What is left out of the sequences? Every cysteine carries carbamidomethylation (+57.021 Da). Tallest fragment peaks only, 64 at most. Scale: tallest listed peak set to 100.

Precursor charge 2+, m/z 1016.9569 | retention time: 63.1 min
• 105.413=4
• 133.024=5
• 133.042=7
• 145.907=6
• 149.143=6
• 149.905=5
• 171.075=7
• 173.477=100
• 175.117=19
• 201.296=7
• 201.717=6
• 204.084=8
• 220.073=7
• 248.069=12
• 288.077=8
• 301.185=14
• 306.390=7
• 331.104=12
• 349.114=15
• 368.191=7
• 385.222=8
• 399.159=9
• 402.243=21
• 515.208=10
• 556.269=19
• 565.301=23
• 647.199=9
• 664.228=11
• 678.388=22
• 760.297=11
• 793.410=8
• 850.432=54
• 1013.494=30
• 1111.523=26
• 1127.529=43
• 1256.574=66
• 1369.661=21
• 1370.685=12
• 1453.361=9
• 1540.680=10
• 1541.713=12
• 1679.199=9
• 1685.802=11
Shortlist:
1. CSTGSGNIENYGDIYQVR - 99%
Modifications: only the fixed ones; Formula: C84H129N25O32S; Monoisotopic mass: 2031.8956 Da; Precursor error: +1.8 ppm; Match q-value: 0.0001; Measured neutral mass: 2031.899 Da
Assigned peaks:
• 105.413=4 = n/a
• 133.024=5 = n/a
• 133.042=7 = a1
• 145.907=6 = n/a
• 149.143=6 = n/a
• 149.905=5 = n/a
• 171.075=7 = n/a
• 173.477=100 = n/a
• 175.117=19 = y1
• 201.296=7 = n/a
• 201.717=6 = n/a
• 204.084=8 = n/a
• 220.073=7 = a2
• 248.069=12 = b2
• 288.077=8 = n/a
• 301.185=14 = n/a
• 306.390=7 = n/a
• 331.104=12 = b3-H2O
• 349.114=15 = b3
• 368.191=7 = n/a
• 385.222=8 = n/a
• 399.159=9 = n/a
• 402.243=21 = y3
• 515.208=10 = n/a
• 556.269=19 = n/a
• 565.301=23 = y4
• 647.199=9 = b7-NH3
• 664.228=11 = b7
• 678.388=22 = y5
• 760.297=11 = n/a
• 793.410=8 = y6
• 850.432=54 = y7
• 1013.494=30 = y8
• 1111.523=26 = n/a
• 1127.529=43 = y9
• 1256.574=66 = y10
• 1369.661=21 = y11
• 1370.685=12 = n/a
• 1453.361=9 = n/a
• 1540.680=10 = n/a
• 1541.713=12 = n/a
• 1679.199=9 = n/a
• 1685.802=11 = n/a

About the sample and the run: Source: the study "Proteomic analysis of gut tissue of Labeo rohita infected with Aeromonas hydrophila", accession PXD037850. Species of origin: Labeo rohita. Sample conditions: material: intestine tissue; treatment: vehicle (PBS injection); time: 48 hours post infection. Protease for the digest: trypsin. Fragment spectra were generated by HCD and measured on Orbitrap Fusion.